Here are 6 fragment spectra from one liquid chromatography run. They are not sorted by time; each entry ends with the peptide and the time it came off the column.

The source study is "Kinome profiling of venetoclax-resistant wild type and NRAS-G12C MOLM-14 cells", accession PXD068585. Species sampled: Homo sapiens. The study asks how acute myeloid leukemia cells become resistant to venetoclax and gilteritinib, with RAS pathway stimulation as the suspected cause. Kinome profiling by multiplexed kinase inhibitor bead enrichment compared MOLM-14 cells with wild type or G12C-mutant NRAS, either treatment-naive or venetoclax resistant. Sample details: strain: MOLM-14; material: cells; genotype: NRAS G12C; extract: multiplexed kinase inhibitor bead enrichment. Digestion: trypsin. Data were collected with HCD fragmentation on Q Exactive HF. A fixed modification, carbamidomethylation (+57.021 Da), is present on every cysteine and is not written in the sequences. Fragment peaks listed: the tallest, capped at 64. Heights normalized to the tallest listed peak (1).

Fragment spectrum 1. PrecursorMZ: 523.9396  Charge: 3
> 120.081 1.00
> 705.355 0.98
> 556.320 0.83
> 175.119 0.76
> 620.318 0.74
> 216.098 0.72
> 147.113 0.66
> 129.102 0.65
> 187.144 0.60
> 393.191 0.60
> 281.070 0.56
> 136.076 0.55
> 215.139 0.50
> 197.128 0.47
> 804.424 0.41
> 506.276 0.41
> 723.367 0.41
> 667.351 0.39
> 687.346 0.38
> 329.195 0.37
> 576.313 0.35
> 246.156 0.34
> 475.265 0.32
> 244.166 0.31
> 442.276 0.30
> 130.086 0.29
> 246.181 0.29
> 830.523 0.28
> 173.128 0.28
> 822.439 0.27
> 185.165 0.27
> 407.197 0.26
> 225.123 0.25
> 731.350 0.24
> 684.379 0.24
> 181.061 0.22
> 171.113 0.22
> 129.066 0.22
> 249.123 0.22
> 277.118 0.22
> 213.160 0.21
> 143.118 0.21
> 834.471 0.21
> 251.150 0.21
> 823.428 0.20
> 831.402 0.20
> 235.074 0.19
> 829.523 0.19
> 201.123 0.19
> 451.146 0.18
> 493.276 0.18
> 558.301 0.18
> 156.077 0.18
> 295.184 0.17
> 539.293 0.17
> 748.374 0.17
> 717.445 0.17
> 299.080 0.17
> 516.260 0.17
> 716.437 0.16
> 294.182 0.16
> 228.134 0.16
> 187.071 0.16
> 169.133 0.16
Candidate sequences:
1. ELLHTEVQNLM(+15.99)AR (confidence 99%)
Assignments: y1 175.119, a2 215.139, b2-H2O 225.123, y2 246.156, y3-CH4SO 329.195, y3 393.191, y4-CH4SO 442.276, b4-H2O 475.265, b4 493.276, y4 506.276, y5-CH4SO 556.320, b5-H2O 576.313, y5 620.318, y6-CH4SO 684.379, b6-H2O 705.355, b6 723.367, y6-NH3 731.350, y6 748.374, b7-H2O 804.424, b7 822.439
Retention time: 71.1 min

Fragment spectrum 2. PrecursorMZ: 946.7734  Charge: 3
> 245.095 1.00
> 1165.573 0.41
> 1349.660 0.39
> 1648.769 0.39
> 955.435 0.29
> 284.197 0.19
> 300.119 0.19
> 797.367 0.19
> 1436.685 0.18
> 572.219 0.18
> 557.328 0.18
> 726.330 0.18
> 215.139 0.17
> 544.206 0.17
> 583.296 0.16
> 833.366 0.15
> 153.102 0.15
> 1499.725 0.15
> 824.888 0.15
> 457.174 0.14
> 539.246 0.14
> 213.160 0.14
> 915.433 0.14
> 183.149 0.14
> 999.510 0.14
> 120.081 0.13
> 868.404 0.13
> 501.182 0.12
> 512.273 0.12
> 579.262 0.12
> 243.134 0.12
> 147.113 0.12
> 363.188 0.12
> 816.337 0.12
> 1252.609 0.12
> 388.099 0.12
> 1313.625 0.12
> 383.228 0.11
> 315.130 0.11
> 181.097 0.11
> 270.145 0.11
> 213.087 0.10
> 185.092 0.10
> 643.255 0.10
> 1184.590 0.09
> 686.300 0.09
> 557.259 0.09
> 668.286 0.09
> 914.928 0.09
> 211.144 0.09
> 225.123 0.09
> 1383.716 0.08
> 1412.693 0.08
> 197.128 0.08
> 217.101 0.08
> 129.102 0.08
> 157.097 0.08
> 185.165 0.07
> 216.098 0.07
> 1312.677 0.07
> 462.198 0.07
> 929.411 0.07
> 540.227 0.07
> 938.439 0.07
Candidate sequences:
1. ELENAEFIPM(+15.99)PDSPSPLSAAFSESEK (confidence 99%)
Assignments: immonium F 120.081, y1-H2O 129.102, y1 147.113, internal SP-CO 157.097, internal IP-CO 183.149, internal SP 185.092, internal IP 211.144, internal PD 213.087, a2 215.139, internal PM(+15.99)-CO 217.101, b2-H2O 225.123, b2 243.134, internal PM(+15.99) 245.095, internal PDS 300.119, internal ENA 315.130, y3 363.188, internal PM(+15.99)PD 457.174, internal NAEF 462.198, b5-H2O 539.246, b5-NH3 540.227, internal PM(+15.99)PDS 544.206, b5 557.259, y5 579.262, y11²⁺ 583.296, b6-H2O 668.286, b6 686.300, y6 726.330, y7 797.367, b7-NH3 816.337, y16²⁺ 824.888, b7 833.366, y8 868.404, y9 955.435, y11 1165.573, y12 1252.609, y13 1349.660, y14 1436.685, y16 1648.769
Retention time: 120.7 min

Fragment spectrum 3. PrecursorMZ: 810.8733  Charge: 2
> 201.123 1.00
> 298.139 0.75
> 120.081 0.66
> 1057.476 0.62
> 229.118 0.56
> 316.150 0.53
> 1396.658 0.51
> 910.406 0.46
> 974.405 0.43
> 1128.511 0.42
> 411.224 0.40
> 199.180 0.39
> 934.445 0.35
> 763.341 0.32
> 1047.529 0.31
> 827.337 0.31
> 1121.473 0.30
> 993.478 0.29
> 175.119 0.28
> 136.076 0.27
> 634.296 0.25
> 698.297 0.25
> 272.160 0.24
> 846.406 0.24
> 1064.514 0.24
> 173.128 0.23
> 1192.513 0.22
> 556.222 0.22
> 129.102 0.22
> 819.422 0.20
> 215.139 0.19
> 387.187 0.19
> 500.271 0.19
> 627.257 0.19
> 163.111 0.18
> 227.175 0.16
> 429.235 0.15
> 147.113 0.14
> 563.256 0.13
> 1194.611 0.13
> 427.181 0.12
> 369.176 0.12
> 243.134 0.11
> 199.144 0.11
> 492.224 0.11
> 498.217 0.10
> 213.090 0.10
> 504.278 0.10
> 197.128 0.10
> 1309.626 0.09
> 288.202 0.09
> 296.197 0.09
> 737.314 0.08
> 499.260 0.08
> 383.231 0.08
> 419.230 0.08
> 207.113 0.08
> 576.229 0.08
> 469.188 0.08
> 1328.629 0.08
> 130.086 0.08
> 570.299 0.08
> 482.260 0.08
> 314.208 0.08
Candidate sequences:
1. DISLAFFEAASM(+15.99)M(+15.99)R (confidence 99%)
Assignments: immonium F 120.081, y1 175.119, a2 201.123, b2 229.118, internal SLA 272.160, internal ISL-H2O 296.197, b3-H2O 298.139, internal ISL 314.208, b3 316.150, b4-H2O 411.224, internal SLAF 419.230, b4 429.235, y3 469.188, b5-H2O 482.260, y4-CH4SO 492.224, b5 500.271, y4 556.222, y5-CH4SO 563.256, y5 627.257, y6-CH4SO 634.296, y6 698.297, y7-CH4SO 763.341, y7 827.337, y8-CH4SO 910.406, y8 974.405, y9-CH4SO 1057.476, y9 1121.473, y10-CH4SO 1128.511, y10 1192.513, y12-CH4SO 1328.629
Retention time: 122.4 min

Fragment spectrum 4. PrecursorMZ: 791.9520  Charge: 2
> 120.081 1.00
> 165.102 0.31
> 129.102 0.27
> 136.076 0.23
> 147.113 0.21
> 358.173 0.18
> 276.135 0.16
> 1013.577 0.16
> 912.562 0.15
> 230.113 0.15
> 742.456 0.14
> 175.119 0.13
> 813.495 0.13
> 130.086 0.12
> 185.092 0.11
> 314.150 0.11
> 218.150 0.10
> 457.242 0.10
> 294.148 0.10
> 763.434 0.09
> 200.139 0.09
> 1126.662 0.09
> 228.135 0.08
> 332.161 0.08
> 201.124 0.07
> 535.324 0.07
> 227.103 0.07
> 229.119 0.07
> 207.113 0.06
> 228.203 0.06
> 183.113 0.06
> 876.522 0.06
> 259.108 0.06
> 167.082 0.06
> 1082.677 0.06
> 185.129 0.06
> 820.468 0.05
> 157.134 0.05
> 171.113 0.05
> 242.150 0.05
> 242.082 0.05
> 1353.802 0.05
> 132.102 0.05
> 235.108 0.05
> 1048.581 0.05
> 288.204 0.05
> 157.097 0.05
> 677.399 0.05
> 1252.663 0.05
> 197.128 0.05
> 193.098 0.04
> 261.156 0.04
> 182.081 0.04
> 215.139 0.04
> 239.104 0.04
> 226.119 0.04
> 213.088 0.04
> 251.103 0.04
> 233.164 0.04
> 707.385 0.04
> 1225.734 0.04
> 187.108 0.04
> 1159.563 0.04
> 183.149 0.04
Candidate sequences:
1. TQQVIHIIDFGLAK (confidence 99%)
Assignments: immonium F 120.081, y1-H2O 129.102, y1-NH3 130.086, y1 147.113, internal LA-CO 157.134, internal GL 171.113, internal LA 185.129, y2-H2O 200.139, y2-NH3 201.124, b2-NH3 213.088, y2 218.150, internal QV 228.135, internal ID 229.119, b2 230.113, internal GLA 242.150, b3 358.173, b4 457.242, y5 535.324, y12²⁺ 677.399, b6 707.385, y7 763.434, b7 820.468, y8 876.522, y9 1013.577, b9 1048.581, y10 1126.662, y11 1225.734, b11 1252.663, y12 1353.802
Retention time: 110.4 min

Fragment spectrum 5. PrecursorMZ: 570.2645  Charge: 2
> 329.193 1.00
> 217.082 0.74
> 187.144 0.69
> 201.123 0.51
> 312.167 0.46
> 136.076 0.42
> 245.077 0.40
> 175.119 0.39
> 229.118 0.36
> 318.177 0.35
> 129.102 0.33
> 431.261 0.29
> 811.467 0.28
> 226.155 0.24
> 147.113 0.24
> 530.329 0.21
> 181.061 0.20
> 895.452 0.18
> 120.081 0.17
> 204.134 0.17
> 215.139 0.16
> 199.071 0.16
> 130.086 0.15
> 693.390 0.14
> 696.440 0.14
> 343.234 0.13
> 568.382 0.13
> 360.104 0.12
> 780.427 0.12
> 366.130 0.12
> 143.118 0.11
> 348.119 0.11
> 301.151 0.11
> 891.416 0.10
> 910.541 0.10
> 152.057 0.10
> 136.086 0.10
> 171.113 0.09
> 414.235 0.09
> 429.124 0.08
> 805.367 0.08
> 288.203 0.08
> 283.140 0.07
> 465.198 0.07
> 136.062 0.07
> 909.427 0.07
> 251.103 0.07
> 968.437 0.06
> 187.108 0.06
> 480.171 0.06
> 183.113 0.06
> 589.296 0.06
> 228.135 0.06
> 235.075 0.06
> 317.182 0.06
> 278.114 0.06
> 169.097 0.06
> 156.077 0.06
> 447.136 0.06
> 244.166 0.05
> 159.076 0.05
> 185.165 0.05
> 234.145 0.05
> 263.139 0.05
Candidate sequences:
1. DEDSYVINGK (confidence 99%)
Assignments: y1-H2O 129.102, y1-NH3 130.086, immonium Y 136.076, y1 147.113, y2-NH3 187.108, y2 204.134, a2 217.082, b2 245.077, y3-NH3 301.151, y3 318.177, internal DSY-H2O 348.119, b3 360.104, internal DSY 366.130, y4-NH3 414.235, b4-H2O 429.124, y4 431.261, b4 447.136, internal DSYV 465.198, y5 530.329, y6 693.390, y7 780.427, y8 895.452
Retention time: 49.5 min

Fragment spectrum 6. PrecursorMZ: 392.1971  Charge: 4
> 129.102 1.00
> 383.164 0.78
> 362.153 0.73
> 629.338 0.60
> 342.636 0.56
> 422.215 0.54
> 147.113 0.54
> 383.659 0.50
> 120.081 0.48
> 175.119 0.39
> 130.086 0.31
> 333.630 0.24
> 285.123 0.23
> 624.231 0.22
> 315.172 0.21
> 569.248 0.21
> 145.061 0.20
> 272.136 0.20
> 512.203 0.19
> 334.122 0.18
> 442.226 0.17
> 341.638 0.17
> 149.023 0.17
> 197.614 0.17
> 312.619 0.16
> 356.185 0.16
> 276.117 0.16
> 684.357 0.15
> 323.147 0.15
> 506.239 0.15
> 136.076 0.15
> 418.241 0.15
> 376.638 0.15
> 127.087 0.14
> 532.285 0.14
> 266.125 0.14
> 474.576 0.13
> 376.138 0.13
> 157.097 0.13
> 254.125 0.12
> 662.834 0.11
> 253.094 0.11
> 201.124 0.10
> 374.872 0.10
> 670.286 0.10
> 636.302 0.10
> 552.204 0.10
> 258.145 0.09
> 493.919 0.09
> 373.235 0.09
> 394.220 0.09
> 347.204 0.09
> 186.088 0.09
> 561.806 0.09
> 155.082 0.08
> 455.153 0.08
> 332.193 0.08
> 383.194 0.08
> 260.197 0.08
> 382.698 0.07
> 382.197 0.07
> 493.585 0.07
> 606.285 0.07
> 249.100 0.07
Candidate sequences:
1. SGPSDHDLKPNAATR (confidence 99%)
Assignments: b2 145.061, y1 175.119, y6²⁺ 315.172, y3 347.204, y13⁴⁺ 356.185, y10³⁺ 374.872, y4 418.241, y12³⁺ 442.226, y13³⁺ 474.576, y14³⁺ 493.585, y14³⁺ isotope 493.919, y5 532.285, y10²⁺ 561.806, y6 629.338, y12²⁺ 662.834
Retention time: 23.7 min